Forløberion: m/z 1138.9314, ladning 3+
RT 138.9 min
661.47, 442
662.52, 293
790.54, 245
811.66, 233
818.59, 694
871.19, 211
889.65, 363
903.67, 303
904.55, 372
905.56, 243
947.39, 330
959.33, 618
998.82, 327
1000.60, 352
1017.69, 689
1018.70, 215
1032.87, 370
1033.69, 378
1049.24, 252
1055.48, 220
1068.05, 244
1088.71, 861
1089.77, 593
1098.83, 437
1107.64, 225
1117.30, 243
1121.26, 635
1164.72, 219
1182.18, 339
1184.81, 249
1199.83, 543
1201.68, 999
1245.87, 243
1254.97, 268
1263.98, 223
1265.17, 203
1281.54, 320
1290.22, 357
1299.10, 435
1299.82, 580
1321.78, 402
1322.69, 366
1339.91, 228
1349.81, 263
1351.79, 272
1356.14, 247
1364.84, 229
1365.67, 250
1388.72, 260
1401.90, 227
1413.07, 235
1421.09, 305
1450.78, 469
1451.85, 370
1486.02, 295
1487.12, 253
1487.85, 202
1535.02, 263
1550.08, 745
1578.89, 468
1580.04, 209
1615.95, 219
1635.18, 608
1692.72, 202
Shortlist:
1) LVQEVANKTNEIAGDGTTTATVLAQAMIQEGLK (0.90)
Formula: C145H248N40O52S; Monoisotopic mass: 3413.7712 Da; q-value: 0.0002; Organism: Staphylococcus aureus; Order taken from the database: L1-I12, A13-T17, T18-A20, T21-V22, I28-E30, G31-L32
Annotated peaks:
661.47, 442 (unassigned)
662.52, 293 (unassigned)
790.54, 245 (unassigned)
811.66, 233 (b16-H2O++)
818.59, 694 (y7)
871.19, 211 (b17++)
889.65, 363 (y8)
903.67, 303 (unassigned)
904.55, 372 (unassigned)
905.56, 243 (unassigned)
947.39, 330 (unassigned)
959.33, 618 (unassigned)
998.82, 327 (b20-H2O++)
1000.60, 352 (unassigned)
1017.69, 689 (y9)
1018.70, 215 (y9 M+1)
1032.87, 370 (unassigned)
1033.69, 378 (unassigned)
1049.24, 252 (b21-H2O++)
1055.48, 220 (unassigned)
1068.05, 244 (unassigned)
1088.71, 861 (y10)
1089.77, 593 (y10 M+1)
1098.83, 437 (unassigned)
1107.64, 225 (b22++)
1117.30, 243 (unassigned)
1121.26, 635 (unassigned)
1164.72, 219 (unassigned)
1182.18, 339 (unassigned)
1184.81, 249 (y11-NH3)
1199.83, 543 (b24++)
1201.68, 999 (y11)
1245.87, 243 (unassigned)
1254.97, 268 (b25-H2O++)
1263.98, 223 (b25++)
1265.17, 203 (unassigned)
1281.54, 320 (unassigned)
1290.22, 357 (unassigned)
1299.10, 435 (b26++)
1299.82, 580 (unassigned)
1321.78, 402 (unassigned)
1322.69, 366 (unassigned)
1339.91, 228 (b12)
1349.81, 263 (unassigned)
1351.79, 272 (unassigned)
1356.14, 247 (unassigned)
1364.84, 229 (b27++)
1365.67, 250 (unassigned)
1388.72, 260 (unassigned)
1401.90, 227 (y13)
1413.07, 235 (unassigned)
1421.09, 305 (unassigned)
1450.78, 469 (unassigned)
1451.85, 370 (unassigned)
1486.02, 295 (unassigned)
1487.12, 253 (unassigned)
1487.85, 202 (unassigned)
1535.02, 263 (unassigned)
1550.08, 745 (b30++)
1578.89, 468 (unassigned)
1580.04, 209 (unassigned)
1615.95, 219 (unassigned)
1635.18, 608 (b32++)
1692.72, 202 (unassigned)

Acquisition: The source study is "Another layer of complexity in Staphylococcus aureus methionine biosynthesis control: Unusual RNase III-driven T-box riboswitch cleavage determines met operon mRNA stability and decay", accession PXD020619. Species of origin: Staphylococcus aureus subsp. aureus str. Newman. Protein digestion was performed with trypsin. Fragmentation: CID. Expect fragment mass errors of up to 0.5 m/z.